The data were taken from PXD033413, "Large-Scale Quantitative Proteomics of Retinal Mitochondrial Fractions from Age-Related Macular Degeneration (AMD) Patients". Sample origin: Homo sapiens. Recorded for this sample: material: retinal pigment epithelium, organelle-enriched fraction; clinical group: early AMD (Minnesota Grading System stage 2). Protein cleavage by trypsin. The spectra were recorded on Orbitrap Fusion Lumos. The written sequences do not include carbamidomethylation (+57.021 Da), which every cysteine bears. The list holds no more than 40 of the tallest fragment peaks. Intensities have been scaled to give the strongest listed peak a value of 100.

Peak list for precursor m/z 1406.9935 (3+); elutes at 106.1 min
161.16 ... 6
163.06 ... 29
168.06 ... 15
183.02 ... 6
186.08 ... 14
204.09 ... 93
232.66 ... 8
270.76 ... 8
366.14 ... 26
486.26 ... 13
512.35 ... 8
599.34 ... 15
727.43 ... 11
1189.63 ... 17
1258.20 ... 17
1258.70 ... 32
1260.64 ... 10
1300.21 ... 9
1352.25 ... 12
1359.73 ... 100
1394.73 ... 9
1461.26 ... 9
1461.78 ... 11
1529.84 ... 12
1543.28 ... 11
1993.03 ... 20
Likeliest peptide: unassigned
Neutral mass: 4217.959 Da